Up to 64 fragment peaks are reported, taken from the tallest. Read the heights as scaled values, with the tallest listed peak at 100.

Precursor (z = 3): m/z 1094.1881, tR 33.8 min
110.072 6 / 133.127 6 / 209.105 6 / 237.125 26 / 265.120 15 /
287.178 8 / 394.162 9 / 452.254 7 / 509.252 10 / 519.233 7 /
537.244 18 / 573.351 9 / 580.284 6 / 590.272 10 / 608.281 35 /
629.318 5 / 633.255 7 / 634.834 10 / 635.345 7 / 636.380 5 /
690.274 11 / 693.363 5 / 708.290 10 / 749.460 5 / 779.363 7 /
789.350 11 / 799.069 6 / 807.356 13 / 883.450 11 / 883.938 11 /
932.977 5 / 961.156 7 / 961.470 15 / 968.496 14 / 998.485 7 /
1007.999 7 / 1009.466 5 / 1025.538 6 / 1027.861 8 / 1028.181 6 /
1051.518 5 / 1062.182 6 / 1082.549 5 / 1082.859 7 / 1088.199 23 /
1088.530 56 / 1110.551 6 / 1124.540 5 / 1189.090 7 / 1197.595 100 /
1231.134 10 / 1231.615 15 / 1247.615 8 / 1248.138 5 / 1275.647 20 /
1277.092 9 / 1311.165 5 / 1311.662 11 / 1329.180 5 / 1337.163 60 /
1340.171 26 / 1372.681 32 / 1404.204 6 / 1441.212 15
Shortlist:
#1 EAAQHAPDLEYSWLNTWPTTPSPDLRER (60%)
Precursor neutral mass: 3279.542 Da
Labelled peaks: [(110.072, "imm(H)"), (287.178, "y4 2+"), (509.252, "a5"), (519.233, "b5-H2O"), (537.244, "b5"), (573.351, "y4"), (580.284, "a6"), (590.272, "b6-H2O"), (608.281, "b6"), (634.834, "y11 2+"), (883.450, "y15-NH3 2+"), (1088.199, "prec-H2O 3+"), (1088.530, "prec-NH3 3+"), (1231.134, "y20 2+"), (1337.163, "y22 2+"), (1372.681, "y23 2+"), (1441.212, "y24 2+")]

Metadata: The sample originates from Acididesulfobacillus acetoxydans. Recorded for this sample: strain: DSM 29876; material: cells; medium: anoxic basal medium with glycerol and yeast extract; time: mid-exponential phase; treatment: sulfate as electron acceptor (20 mM sulfate). Digestion enzyme: trypsin. Run on Orbitrap Exploris 480, fragmented with HCD.